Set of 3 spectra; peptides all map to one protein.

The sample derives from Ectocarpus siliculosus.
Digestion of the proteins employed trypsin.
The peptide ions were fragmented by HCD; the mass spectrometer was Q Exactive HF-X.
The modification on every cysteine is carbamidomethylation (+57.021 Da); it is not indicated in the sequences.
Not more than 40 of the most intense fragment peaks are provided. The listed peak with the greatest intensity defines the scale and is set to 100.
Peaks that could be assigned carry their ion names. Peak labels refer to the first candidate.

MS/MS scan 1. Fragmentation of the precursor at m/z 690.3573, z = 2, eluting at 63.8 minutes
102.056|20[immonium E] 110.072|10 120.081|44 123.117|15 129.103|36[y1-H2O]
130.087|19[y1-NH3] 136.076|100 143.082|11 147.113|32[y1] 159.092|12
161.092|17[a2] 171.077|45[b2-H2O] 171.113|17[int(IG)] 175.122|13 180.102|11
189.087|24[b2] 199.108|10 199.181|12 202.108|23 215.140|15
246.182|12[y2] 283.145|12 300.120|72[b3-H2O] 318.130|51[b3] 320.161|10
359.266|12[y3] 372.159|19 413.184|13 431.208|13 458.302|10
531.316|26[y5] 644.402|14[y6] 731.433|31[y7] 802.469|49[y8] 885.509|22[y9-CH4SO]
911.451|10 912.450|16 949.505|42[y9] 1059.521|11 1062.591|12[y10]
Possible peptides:
* STEIM[Oxidation]ASIGDLVK (confidence 0.99)

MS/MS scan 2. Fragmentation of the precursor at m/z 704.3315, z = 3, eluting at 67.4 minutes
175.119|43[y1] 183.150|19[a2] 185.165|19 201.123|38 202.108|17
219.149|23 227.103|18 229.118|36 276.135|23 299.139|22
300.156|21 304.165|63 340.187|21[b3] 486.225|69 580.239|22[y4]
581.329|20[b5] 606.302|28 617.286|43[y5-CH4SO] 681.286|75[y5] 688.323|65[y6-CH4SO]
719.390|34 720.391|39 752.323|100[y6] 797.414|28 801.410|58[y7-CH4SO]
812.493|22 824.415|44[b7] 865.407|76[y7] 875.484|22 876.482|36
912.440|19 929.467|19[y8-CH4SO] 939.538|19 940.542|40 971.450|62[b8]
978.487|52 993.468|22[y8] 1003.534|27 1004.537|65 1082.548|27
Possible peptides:
* IPELQENM[Oxidation]FQLATEM[Oxidation]ER (confidence 0.99)
Further peaks fit a co-eluting peptide: VGFVGAGVIAAAM[Oxidation]AR (2+), giving b3 304.165, y6 606.302, y7 719.390, y11 1003.534

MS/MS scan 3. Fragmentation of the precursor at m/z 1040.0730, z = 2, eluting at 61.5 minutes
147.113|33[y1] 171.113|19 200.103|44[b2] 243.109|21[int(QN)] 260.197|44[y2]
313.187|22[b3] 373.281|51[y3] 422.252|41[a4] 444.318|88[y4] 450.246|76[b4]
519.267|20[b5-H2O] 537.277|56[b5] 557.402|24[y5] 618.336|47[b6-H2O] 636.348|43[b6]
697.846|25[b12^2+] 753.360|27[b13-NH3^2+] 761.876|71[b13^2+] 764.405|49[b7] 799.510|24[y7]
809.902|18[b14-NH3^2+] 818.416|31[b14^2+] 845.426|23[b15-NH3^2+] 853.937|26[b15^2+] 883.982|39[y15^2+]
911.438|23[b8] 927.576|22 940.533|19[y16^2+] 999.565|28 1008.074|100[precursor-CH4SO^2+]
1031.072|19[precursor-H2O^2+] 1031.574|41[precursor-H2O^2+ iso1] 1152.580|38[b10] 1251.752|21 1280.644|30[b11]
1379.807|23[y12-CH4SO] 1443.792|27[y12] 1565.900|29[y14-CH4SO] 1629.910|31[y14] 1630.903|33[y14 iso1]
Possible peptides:
* AQLHSVQM[Oxidation]QLQNQIALIK (confidence 0.99)

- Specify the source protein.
  Similar to vacuolar protein sorting 24 homolog (Esi_0083_0037, D7G7G8).

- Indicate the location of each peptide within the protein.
  AQLHSVQMQLQNQIALIK (83-100), STEIMASIGDLVK (108-120), IPELQENMFQLATEMER (121-137).

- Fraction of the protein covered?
  Coverage 22% (48/216 residues).